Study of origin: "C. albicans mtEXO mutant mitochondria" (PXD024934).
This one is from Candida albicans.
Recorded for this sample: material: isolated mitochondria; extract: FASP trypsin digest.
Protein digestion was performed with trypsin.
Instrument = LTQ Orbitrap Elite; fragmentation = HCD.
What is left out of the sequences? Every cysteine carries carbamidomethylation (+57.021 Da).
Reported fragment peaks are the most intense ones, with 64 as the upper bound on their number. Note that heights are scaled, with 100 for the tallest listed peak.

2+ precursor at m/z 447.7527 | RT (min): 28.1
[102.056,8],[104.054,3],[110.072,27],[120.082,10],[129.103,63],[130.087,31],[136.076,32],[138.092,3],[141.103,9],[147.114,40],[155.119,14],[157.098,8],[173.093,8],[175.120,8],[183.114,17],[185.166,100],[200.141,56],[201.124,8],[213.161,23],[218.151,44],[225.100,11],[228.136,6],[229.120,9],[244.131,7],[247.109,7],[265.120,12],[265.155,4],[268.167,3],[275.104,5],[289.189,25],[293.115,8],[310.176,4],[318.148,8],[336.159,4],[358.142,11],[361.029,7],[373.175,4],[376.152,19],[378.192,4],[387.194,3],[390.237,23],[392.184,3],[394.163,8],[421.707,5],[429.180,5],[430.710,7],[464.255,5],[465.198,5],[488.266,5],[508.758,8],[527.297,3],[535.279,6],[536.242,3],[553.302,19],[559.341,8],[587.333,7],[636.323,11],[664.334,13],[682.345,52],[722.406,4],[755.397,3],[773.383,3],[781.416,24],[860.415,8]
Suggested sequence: IVEYTAAK - near certain
Mods: none
Monoisotopic mass: 893.4858 Da
Matched intensity: 73%
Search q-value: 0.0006
Source protein: Rab family GTPase (YPT1, Q5AI00)
Taxon: Candida albicans
Interpreted peaks: 147.11 y1 | 218.15 y2 | 289.19 y3 | 390.24 y4 | 553.30 y5 | 682.35 y6 | 781.42 y7 | 213.16 b2 | 129.10 y1-H2O | 130.09 y1-NH3 | 200.14 y2-H2O | 201.12 y2-NH3 | 664.33 y6-H2O | 185.17 a2 | 173.09 TA internal | 229.12 VE internal | 244.13 TAA internal | 247.11 YT-H2O internal | 265.12 YT internal | 275.10 EY-H2O internal | 293.12 EY internal | 318.15 YTA-H2O internal | 336.16 YTA internal | 376.15 EYT-H2O internal | 392.18 VEY internal | 394.16 EYT internal | 465.20 EYTA internal | 102.06 E immonium | 136.08 Y immonium